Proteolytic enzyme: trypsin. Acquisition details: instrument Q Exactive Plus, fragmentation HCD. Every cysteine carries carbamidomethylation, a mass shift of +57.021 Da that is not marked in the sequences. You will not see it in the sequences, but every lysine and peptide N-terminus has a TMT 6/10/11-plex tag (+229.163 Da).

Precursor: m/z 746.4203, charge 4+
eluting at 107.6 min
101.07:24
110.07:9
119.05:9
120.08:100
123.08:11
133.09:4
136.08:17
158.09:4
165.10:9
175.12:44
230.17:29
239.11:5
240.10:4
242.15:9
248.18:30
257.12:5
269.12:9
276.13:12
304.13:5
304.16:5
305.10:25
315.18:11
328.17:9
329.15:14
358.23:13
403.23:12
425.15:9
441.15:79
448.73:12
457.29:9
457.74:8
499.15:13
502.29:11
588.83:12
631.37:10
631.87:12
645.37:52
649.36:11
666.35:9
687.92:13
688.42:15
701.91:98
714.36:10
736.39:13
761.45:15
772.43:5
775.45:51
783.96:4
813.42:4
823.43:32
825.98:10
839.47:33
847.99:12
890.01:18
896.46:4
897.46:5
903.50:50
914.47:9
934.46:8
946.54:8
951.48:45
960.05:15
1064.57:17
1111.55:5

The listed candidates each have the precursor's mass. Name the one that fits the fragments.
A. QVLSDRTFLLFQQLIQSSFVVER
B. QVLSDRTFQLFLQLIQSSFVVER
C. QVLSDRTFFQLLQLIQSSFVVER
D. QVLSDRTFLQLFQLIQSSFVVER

Choice A (QVLSDRTFLLFQQLIQSSFVVER).

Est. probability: 99%
Assignments: 175.12 [y1], 304.16 [y2], 403.23 [y3], 502.29 [y4], 649.36 [y5], 736.39 [y6], 823.43 [y7], 951.48 [y8], 1064.57 [y9], 358.23 [b1], 457.29 [b2], 772.43 [b5], 588.83 [b8^2+], 645.37 [b9^2+], 701.91 [b10^2+], 775.45 [b11^2+], 839.47 [b12^2+], 903.50 [b13^2+], 960.05 [b14^2+], 158.09 [y1-NH3], 934.46 [y8-NH3], 242.15 [QL internal], 257.12 [QQ internal], 276.13 [FQ internal], 101.07 [imm Q], 120.08 [imm F], 230.17 [whole tag]